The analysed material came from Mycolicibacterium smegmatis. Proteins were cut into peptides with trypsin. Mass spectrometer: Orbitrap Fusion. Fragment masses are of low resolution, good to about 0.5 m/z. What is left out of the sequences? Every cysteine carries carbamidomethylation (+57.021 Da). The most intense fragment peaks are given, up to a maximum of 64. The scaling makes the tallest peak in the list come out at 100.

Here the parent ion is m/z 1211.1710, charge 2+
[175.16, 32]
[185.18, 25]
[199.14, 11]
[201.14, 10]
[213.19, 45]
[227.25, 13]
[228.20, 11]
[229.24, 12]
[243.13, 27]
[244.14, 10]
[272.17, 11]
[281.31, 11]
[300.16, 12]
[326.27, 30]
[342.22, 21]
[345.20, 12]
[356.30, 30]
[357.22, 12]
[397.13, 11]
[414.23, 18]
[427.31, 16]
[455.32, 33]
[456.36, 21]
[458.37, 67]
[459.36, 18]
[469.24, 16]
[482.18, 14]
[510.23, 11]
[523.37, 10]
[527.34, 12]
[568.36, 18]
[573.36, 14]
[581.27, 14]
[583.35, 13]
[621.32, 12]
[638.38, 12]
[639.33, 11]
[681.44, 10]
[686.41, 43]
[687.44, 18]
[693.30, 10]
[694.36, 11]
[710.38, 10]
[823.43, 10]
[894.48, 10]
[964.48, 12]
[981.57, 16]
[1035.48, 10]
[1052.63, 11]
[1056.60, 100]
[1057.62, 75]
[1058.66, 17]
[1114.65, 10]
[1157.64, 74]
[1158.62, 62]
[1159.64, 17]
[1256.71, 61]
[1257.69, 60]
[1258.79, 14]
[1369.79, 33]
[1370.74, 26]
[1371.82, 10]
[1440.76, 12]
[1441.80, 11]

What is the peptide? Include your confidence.
VLLELGGNNAAIVTPSADLDLAVR
Confidence: firm
Not ruled out: none

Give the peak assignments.
y1 175.16; a2 185.18; b2 213.19; b3 326.27; y3 345.20; a4 427.31; b4 455.32; y4 458.37; y4 13C 459.36; b5 568.36; y5 573.36; y6 686.41; y6 13C 687.44; b10-NH3 964.48; b10 981.57; b11-NH3 1035.48; b11 1052.63; y10 1056.60; y10 13C 1057.62; y11 1157.64; y11 13C 1158.62; y12 1256.71; y12 13C 1257.69; y13 1369.79; y13 13C 1370.74; y14 1440.76; y14 13C 1441.80